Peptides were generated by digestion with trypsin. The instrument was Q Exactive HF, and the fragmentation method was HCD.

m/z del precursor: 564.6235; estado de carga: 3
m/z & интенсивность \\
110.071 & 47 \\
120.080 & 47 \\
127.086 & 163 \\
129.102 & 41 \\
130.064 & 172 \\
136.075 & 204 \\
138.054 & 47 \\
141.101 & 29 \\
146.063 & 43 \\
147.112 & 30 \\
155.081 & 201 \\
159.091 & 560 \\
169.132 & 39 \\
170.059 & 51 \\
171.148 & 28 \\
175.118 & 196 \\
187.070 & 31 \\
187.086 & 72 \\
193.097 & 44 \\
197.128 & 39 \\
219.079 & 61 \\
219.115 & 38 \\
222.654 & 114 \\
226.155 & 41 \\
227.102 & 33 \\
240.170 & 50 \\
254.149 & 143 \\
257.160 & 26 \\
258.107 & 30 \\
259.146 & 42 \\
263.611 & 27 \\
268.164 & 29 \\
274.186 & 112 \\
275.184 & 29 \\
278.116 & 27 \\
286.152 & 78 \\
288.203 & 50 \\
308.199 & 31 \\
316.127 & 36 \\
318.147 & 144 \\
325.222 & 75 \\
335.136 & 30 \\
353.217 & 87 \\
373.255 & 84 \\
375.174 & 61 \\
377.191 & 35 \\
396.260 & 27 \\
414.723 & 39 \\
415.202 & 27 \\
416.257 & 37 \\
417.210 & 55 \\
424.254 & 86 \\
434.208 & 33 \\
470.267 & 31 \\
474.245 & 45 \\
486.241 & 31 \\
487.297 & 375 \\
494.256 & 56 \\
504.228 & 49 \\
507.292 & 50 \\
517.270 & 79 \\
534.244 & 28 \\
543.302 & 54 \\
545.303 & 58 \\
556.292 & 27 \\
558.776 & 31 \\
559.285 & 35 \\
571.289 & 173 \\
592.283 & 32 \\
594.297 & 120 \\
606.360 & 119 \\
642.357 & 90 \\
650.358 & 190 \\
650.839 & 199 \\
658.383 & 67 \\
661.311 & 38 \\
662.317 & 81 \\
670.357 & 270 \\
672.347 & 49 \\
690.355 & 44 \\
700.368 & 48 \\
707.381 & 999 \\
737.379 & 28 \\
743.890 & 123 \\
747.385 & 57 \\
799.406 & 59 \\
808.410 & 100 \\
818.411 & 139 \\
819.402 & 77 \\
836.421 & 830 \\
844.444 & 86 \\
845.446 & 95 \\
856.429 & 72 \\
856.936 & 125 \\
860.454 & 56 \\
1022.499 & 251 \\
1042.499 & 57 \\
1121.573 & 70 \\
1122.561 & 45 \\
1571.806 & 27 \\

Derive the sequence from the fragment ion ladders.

The precursor sits at m/z 564.6235 with charge 3+, so the neutral mass is 1690.849 Da.

y ladder as read from the C-terminus, with water plus a proton (19.018) as the base:
y1 175.118: +156.100 = R
y2 274.186: +99.068 = V
y3 373.255: +99.069 = V
y4 487.297: +114.042 = N
y5 650.358: +163.061 = Y
y6 707.381: +57.023 = G
y7 836.421: +129.040 = E
y8 1022.499: +186.078 = W
y9 1121.573: +99.074 = V
What remains between the final y ion and the whole peptide (MH+)? 570.28 = a gap, left open

b series from the N-terminal end, starting value H+ (1.007):
b2 155.081: +154.074 = a gap that fits G + P (order open)
b3 254.149: +99.068 = V
b4 353.217: +99.068 = V
b5 424.254: +71.037 = A
b6 571.289: +147.035 = M(+15.99)
b7 670.357: +99.068 = V
b8 856.429: +186.072 = W
b 1042.499: +186.070 = a gap that fits W, or A + D, or E + G (order open)

The steps fix [gap 154.074]VVAM[Oxidation]VWEGYNVVR, where a mass stands for residues that they leave open.

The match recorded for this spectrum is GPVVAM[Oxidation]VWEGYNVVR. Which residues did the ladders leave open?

154.074: GP, 154.074 by calculation
Its calculated mass is 1690.850 Da, and the precursor gives 1690.849.

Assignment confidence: high
Ions assigned:
175.12 y1
274.19 y2
373.26 y3
487.30 y4
650.36 y5
707.38 y6
836.42 y7
1022.50 y8
1121.57 y9
155.08 b2
254.15 b3
353.22 b4
424.25 b5
571.29 b6
670.36 b7
856.43 b8
1042.50 b10
257.16 y2-NH3
470.27 y4-NH3
690.36 y6-NH3
818.41 y7-H2O
819.40 y7-NH3
507.29 b6-CH4SO
606.36 b7-CH4SO
127.09 a2
226.16 a3
325.22 a4
396.26 a5
169.13 internal-PV-CO
187.07 internal-EG
197.13 internal-PV
219.08 internal-AM[Oxidation]
286.15 internal-VW
316.13 internal-WE
318.15 internal-VAM[Oxidation]
335.14 internal-GYN
504.23 internal-AM[Oxidation]VW
136.08 immonium Y
159.09 immonium W